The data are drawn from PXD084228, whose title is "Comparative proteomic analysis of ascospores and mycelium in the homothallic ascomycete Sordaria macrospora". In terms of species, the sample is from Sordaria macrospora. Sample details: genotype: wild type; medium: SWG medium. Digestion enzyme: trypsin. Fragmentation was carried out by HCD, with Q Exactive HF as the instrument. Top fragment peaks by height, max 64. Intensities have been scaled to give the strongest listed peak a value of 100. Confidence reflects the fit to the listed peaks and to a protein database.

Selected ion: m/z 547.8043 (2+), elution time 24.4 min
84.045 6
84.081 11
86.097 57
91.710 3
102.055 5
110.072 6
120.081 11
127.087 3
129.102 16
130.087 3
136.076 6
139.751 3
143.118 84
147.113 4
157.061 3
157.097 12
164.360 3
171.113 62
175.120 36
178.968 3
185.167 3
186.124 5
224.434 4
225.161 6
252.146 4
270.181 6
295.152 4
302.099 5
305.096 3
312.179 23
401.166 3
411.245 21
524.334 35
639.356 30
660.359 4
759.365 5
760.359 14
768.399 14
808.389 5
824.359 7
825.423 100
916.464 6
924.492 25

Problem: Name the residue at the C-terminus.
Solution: Arginine (R)

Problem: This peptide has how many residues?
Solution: Residues: 10.

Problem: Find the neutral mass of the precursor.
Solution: 1093.594 Da, calculated as (m/z − 1.00728) × 2.

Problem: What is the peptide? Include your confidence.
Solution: GLVGEDLVHR
ID confidence: 99%

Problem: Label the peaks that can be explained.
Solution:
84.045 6 imm E-H2O
84.081 11 n/a
86.097 57 imm L/I
91.710 3 n/a
102.055 5 imm E
110.072 6 imm H
120.081 11 n/a
127.087 3 n/a
129.102 16 internal-VG-CO
130.087 3 n/a
136.076 6 n/a
139.751 3 n/a
143.118 84 a2
147.113 4 n/a
157.061 3 n/a
157.097 12 internal-VG
164.360 3 n/a
171.113 62 b2
175.120 36 y1
178.968 3 n/a
185.167 3 n/a
186.124 5 n/a
224.434 4 n/a
225.161 6 n/a
252.146 4 n/a
270.181 6 b3
295.152 4 y2-NH3
302.099 5 internal-GED
305.096 3 n/a
312.179 23 y2
401.166 3 internal-VGED
411.245 21 y3
524.334 35 y4
639.356 30 y5
660.359 4 n/a
759.365 5 n/a
760.359 14 n/a
768.399 14 y6
808.389 5 y7-NH3
824.359 7 n/a
825.423 100 y7
916.464 6 n/a
924.492 25 y8

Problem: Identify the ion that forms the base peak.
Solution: Peak at m/z 825.423, assigned y7: the last 7 residues (GEDLVHR), charge 1+.

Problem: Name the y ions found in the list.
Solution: y1, y2, y3, y4, y5, y6, y7 and y8.